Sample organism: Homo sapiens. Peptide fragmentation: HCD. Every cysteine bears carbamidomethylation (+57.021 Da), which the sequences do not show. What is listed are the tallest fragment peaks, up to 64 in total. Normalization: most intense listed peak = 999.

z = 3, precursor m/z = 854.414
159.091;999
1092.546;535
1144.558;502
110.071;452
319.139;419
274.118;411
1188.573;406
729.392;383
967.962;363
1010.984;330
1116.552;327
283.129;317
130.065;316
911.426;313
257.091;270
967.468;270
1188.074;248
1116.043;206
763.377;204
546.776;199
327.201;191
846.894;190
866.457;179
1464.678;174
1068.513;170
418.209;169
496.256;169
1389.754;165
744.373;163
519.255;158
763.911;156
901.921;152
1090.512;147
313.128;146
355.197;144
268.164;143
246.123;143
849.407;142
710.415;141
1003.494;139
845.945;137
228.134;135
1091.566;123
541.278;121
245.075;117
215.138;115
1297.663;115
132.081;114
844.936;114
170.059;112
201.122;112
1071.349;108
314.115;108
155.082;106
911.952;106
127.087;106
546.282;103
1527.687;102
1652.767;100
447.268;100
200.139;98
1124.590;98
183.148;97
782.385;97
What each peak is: 159.091 [imm(W)], 1092.546 [y9], 1144.558 [y20 2+], 110.071 [imm(H)], 274.118 [b2], 1188.573 [y21 2+ M+1], 729.392 [y6], 967.962 [y16 2+ M+1], 1010.984 [y17 2+], 1116.552 [y19 2+ M+1], 283.129 [y2], 967.468 [y16 2+], 1188.074 [y21 2+], 1116.043 [y19 2+], 763.377 [y20 3+], 546.776 [y9 2+], 846.894 [y14 2+], 866.457 [y7], 1464.678 [y12], 744.373 [y19 3+], 519.255 [y4], 901.921 [y15-H2O 2+], 1090.512 [b19 2+], 313.128 [b3-H2O], 355.197 [int. SGPL], 268.164 [int. GPL], 246.123 [a2], 541.278 [b5], 245.075 [int. DE], 201.122 [int. LS], 155.082 [int. GP], 127.087 [int. GP-CO], 447.268 [int. PLHV]
Putative IDs:
1. WSGPLSLQEVDEQPQ[+0.9840]HPLHVTY [90%]
2. WSGPLSLQEVDEQ[+0.9840]PQHPLHVTY [10%]
PTMs: deamidation on Q15
Calculated mass: 2560.2234 Da
Share of listed intensity explained: 64%
Bond coverage: 13 of 21
Source protein: Phosphatidylethanolamine-binding protein 1 (PEBP1, P30086)
Location: 8-29
Observed mass: 2560.220 Da
Order taken from the database: P4-L5, L7-Q8, E9-V10, D11-Q13, P14-Q15, P17-L18, T21-Y22